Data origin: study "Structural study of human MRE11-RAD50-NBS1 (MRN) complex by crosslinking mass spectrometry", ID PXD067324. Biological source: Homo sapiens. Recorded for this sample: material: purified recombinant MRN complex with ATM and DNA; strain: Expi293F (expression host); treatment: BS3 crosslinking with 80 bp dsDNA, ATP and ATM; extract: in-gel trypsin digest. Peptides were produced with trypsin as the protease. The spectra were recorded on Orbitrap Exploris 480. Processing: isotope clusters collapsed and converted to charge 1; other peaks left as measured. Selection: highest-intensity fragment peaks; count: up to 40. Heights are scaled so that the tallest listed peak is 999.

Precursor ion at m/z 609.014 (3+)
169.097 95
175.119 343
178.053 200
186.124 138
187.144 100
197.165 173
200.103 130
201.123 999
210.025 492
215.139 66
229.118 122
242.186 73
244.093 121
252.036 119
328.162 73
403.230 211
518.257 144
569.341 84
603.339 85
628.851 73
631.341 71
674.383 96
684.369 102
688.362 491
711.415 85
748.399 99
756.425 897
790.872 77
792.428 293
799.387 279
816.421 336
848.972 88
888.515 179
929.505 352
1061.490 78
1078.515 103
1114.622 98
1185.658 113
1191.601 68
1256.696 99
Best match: KIAQQAAK[Carbamidomethyl]LQGIDLDR (0.90)
Calculated monoisotopic mass: 1824.0217 Da; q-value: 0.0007; Protein match: DNA repair protein RAD50 (RAD50, Q92878); Protein's organism: Homo sapiens; Order not shown by the fragments: A3-Q5, L14-D15
Interpreted peaks: y1 = 175.12; int AQ = 200.10; int ID-CO = 201.12; int ID = 229.12; b2 = 242.19; int AQQ = 328.16; y3 = 403.23; y4 = 518.26; b5 = 569.34; precursor-NH3^3+ = 603.34; y11^2+ = 628.85; y5 = 631.34; y12-NH3^2+ = 684.37; y6 = 688.36; b7 = 711.42; y13-NH3^2+ = 748.40; y14^2+ = 792.43; y7-NH3 = 799.39; y7 = 816.42; y15^2+ = 848.97; y8 = 929.51; y9 = 1114.62; y10 = 1185.66; y11 = 1256.70